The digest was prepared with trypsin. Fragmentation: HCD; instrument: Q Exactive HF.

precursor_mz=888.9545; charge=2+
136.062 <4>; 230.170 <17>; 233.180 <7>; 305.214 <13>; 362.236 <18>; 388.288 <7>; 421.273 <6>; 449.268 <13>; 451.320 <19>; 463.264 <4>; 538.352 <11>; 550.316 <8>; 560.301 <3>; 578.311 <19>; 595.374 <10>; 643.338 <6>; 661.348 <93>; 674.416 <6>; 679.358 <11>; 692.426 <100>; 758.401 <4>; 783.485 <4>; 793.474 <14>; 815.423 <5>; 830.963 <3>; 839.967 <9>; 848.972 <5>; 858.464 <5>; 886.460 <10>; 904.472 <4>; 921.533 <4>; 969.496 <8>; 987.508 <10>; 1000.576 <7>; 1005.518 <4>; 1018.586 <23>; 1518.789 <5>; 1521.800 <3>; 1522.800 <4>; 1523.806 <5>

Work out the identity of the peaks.
451.320 (y1), 538.352 (y2), 595.374 (y3), 692.426 (y4), 793.474 (y5), 921.533 (y7), 1018.586 (y8), 362.236 (b1), 449.268 (b2), 578.311 (b3), 674.416 (y4-H2O), 1000.576 (y8-H2O), 560.301 (b3-H2O), 661.348 (b4-H3PO4), 758.401 (b5-H3PO4), 815.423 (b6-H3PO4), 886.460 (b7-H3PO4), 987.508 (b8-H3PO4), 421.273 (a2), 550.316 (a3), 839.967 (precursor-H3PO4 2+), 305.214 (tag ion)

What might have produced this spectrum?
[TMTpro]-GSET[Phospho]PGATPGSK[TMTpro]
Confidence: 0.99

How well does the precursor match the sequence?
The m/z should be 888.9549 in theory, so the error is -0.4 ppm.

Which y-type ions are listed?
y1, y2, y3, y4, y5, y7 and y8.

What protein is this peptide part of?
Splicing factor 3B subunit 1 (Sf3b1, Q99NB9), residues 241 to 252.

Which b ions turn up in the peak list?
b1, b2 and b3.